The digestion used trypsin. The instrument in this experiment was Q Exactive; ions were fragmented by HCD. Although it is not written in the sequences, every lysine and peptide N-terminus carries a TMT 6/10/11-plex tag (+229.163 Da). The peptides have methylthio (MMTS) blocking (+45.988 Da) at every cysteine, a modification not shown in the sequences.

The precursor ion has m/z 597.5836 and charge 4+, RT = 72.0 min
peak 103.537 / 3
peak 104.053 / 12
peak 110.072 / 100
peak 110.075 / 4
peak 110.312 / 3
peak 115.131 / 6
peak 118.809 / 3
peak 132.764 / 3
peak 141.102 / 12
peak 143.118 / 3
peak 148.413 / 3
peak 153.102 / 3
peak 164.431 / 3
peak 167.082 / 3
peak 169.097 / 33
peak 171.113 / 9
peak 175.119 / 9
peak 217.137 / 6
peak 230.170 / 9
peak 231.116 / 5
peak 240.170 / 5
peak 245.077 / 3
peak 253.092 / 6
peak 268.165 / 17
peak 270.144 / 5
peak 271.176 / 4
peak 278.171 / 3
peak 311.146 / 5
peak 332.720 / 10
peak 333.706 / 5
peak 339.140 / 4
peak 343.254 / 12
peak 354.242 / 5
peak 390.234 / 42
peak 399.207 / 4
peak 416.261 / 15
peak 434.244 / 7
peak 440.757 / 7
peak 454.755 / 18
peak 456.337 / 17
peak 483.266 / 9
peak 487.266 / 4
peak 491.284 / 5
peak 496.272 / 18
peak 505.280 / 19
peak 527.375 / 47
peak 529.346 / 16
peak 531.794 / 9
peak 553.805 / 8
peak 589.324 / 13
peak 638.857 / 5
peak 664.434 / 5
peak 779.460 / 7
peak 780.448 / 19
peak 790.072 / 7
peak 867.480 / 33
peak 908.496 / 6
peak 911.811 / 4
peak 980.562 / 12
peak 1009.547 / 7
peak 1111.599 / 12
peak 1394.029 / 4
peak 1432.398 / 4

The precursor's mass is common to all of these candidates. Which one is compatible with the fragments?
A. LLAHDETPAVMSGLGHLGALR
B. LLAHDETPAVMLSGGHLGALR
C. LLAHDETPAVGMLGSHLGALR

B. The b and y ion matches total 20 for A, 23 for B and 19 for C.

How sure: near certain
Fragment ions:
- imm(M), 104.05
- imm(H), 110.07
- PA-CO internal, 141.10
- AV-CO internal, 143.12
- PA internal, 169.10
- AV internal, 171.11
- y1, 175.12
- tag ion, 230.17
- VM internal, 231.12
- DE internal, 245.08
- HD internal, 253.09
- PAV internal, 268.17
- TPA internal, 270.14
- y2-NH3, 271.18
- b4++, 332.72
- y6++, 333.71
- SGGH internal, 339.14
- b1, 343.25
- b5++, 390.23
- PAVM internal, 399.21
- y4, 416.26
- y9++, 434.24
- b6++, 454.76
- b2, 456.34
- b7-H2O++, 496.27
- b7++, 505.28
- b3, 527.38
- y5, 529.35
- b8++, 553.81
- b9++, 589.32
- b10++, 638.86
- b4, 664.43
- b5, 779.46
- y8, 780.45
- y9, 867.48
- b6, 908.50
- y10, 980.56
- b7, 1009.55
- y11, 1111.60